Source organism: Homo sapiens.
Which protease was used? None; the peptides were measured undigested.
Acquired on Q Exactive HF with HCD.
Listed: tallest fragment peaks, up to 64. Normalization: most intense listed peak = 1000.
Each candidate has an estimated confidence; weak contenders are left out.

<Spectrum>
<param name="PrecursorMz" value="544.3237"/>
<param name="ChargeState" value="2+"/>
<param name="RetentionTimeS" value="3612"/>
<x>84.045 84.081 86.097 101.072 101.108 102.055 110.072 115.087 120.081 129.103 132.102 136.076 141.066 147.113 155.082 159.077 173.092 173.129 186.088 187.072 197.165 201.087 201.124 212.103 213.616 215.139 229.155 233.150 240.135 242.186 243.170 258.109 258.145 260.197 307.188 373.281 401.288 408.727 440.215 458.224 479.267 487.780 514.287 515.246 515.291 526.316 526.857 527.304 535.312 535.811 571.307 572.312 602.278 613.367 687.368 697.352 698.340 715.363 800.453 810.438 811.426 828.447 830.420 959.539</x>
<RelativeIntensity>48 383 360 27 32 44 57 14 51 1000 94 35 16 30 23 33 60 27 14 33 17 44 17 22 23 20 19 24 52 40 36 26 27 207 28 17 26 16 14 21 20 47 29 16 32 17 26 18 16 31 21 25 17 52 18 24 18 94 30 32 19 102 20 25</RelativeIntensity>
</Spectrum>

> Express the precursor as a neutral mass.
1086.633 Da [(m/z − 1.00728) × 2].

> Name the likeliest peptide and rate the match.
KEQESLIKL
Estimated confidence: near certain

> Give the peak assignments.
m/z 84.045: immonium E-H2O
m/z 84.081: immonium K-NH3
m/z 86.097: immonium L/I
m/z 101.072: immonium Q
m/z 101.108: a1+
m/z 102.055: immonium E
m/z 132.102: y1+
m/z 240.135: b2-H2O+
m/z 242.186: y2-H2O+
m/z 243.170: y2-NH3+
m/z 258.145: b2+
m/z 260.197: y2+
m/z 373.281: y3+
m/z 458.224: QESL internal
m/z 515.246: b4+
m/z 535.312: p-H2O++
m/z 535.811: p-NH3++
m/z 602.278: b5+
m/z 687.368: a6+
m/z 697.352: b6-H2O+
m/z 698.340: b6-NH3+
m/z 715.363: b6+
m/z 800.453: a7+
m/z 810.438: b7-H2O+
m/z 811.426: b7-NH3+
m/z 828.447: b7+
m/z 959.539: y8+

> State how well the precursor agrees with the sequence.
Using the theoretical m/z of 544.3215, one obtains an error of +4.0 ppm.

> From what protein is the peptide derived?
Intermembrane lipid transfer protein VPS13D (VPS13D, Q5THJ4), residues 1074 to 1082.

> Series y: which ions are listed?
y1, y2, y3 and y8.